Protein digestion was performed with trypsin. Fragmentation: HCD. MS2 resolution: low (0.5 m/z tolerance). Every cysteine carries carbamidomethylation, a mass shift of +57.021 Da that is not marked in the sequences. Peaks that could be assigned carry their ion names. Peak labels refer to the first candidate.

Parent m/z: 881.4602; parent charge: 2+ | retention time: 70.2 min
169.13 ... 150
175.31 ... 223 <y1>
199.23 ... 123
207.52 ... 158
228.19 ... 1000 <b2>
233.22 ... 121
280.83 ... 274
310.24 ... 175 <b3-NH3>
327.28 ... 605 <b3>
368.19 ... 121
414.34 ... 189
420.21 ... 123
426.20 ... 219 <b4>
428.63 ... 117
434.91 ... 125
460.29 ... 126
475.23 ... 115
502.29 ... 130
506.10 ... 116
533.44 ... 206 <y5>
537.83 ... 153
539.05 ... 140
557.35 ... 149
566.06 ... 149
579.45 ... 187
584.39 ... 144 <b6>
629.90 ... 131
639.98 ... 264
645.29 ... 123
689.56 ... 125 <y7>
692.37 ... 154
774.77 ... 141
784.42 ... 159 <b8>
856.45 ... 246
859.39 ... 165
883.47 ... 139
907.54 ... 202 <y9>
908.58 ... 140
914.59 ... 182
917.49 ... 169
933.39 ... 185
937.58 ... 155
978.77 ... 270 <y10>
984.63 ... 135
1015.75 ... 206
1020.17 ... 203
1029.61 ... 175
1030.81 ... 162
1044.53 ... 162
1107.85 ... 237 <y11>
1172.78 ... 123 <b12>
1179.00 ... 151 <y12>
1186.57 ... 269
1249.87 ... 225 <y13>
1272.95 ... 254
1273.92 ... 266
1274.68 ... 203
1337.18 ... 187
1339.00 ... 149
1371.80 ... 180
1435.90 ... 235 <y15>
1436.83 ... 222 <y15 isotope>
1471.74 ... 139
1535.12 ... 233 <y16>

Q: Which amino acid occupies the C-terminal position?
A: Residue: arginine (R).

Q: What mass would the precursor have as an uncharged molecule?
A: 1760.906 Da, where the mass equals 2 times (m/z − 1.00728).

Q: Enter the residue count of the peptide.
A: Its length is 18 residues.

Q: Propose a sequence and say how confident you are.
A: VQVVSAAEAAM(ox)VGGSITR (99%)